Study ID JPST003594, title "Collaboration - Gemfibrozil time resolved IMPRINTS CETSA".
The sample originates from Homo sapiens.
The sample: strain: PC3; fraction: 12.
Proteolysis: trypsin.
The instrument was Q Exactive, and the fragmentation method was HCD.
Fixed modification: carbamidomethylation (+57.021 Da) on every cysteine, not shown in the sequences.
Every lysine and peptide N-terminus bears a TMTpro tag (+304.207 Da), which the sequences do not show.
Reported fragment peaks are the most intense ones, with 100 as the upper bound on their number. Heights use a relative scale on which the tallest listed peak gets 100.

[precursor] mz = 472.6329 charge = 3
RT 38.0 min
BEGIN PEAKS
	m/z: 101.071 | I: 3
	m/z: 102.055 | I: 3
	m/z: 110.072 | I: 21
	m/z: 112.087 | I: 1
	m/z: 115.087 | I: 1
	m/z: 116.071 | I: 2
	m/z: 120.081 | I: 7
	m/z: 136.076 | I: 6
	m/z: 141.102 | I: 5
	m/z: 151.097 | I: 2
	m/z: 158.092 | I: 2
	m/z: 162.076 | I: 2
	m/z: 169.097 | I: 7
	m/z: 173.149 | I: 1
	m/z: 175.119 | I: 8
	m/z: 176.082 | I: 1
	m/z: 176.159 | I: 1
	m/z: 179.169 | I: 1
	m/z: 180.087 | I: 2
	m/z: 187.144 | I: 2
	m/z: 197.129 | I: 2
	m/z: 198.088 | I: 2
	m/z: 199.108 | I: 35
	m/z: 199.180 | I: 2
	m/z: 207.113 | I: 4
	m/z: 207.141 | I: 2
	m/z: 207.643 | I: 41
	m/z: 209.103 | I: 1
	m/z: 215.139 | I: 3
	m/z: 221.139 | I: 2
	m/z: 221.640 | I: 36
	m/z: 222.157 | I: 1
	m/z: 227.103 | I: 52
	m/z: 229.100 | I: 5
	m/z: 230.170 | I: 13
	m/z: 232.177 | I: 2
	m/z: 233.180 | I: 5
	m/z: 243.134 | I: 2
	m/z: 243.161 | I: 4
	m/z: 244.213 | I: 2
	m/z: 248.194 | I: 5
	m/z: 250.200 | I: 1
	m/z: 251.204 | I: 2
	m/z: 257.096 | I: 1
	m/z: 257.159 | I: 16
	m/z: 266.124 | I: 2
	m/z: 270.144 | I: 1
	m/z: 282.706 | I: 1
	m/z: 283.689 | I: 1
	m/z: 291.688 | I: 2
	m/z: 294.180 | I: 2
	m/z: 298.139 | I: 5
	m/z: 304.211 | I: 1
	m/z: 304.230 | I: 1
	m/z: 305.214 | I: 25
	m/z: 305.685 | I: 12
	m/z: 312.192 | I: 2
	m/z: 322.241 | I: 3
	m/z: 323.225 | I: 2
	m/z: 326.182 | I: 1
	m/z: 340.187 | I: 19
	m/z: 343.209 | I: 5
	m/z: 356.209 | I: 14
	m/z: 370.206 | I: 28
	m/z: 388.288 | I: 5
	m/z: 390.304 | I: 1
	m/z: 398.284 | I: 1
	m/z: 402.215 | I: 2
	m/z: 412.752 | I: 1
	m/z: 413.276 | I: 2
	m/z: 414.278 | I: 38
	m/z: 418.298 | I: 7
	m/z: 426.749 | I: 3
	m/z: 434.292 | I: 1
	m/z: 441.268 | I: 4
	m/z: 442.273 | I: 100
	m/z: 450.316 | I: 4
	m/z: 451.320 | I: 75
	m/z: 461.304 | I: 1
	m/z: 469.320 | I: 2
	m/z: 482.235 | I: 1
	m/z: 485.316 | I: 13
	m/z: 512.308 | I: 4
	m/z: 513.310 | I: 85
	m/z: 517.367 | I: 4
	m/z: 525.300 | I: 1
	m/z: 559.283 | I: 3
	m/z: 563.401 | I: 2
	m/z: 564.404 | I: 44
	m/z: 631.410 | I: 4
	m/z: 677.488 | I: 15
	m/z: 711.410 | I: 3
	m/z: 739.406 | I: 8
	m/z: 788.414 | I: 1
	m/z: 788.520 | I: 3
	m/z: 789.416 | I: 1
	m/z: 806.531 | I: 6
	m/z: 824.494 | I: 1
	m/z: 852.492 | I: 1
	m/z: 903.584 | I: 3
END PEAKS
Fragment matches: 451.320 -> y1 | 564.404 -> y2 | 282.706 -> y2²⁺ | 677.488 -> y3 | 806.531 -> y4 | 903.584 -> y5 | 442.273 -> b1 | 221.640 -> b1²⁺ | 513.310 -> b2 | 257.159 -> b2²⁺ | 305.685 -> b3²⁺ | 739.406 -> b4 | 370.206 -> b4²⁺ | 852.492 -> b5 | 426.749 -> b5²⁺ | 434.292 -> y1-NH3 | 788.520 -> y4-H2O | 414.278 -> a1 | 485.316 -> a2 | 711.410 -> a4 | 824.494 -> a5 | 141.102 -> internal-AP-CO | 169.097 -> internal-AP | 199.108 -> internal-PE-CO | 215.139 -> internal-EL-CO | 227.103 -> internal-PE | 243.134 -> internal-EL | 298.139 -> internal-APE | 340.187 -> internal-PEL | 102.055 -> imm. E | 110.072 -> imm. H | 305.214 -> tag ion
Sequence: HAPELLK, 99%
Molecular formula: C53[13C]14H112N12[15N]4O16
Bonds covered: 6 of 6
Protein match: Microtubule-associated protein tau (MAPT, P10636)
Residues: 183-189
Species: Homo sapiens